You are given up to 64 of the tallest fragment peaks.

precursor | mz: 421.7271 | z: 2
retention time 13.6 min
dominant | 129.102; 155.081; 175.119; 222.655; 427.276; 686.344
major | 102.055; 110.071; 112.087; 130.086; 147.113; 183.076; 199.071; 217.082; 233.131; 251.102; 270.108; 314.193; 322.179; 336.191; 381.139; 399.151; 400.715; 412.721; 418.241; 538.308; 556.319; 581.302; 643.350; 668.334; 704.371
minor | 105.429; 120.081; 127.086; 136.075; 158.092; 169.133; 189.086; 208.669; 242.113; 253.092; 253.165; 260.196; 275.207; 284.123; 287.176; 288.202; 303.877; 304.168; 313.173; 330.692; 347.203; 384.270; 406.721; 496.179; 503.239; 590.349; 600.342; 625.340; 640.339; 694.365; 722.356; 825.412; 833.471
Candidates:
1. [-17.0265]-QASELRR [0.90]
Chemical formula: C34H59N13O12; Explained intensity: 52%; Bonds covered: 4 of 6; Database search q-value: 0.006; Protein: Xin actin-binding repeat-containing protein 1 (XIRP1, Q702N8); Position in protein: 50-56; Organism: Homo sapiens; Neutral mass: 841.440 Da; Order not fixed by the main ion series: Q1-A2, L5-R6
Fragment assignments: 175.119 (y_1); 287.176 (y_4++); 330.692 (y_5++); 183.076 (b_2); 270.108 (b_3); 399.151 (b_4); 668.334 (b_6); 158.092 (y_1-NH3); 314.193 (y_2-NH3); 427.276 (y_3-NH3); 556.319 (y_4-NH3); 643.350 (y_5-NH3); 322.179 (y_5-NH3++); 381.139 (b_4-H2O); 155.081 (a_2); 242.113 (a_3); 640.339 (a_6); 412.721 (precursor-H2O++); 189.086 (int. SE-CO); 199.071 (int. SE-H2O); 217.082 (int. SE); 102.055 (immonium E); 112.087 (immonium R-NH3)

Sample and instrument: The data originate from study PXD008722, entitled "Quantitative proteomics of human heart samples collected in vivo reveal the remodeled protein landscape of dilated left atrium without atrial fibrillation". organism=Homo sapiens. The protease used was trypsin. Instrument: Q Exactive, HCD.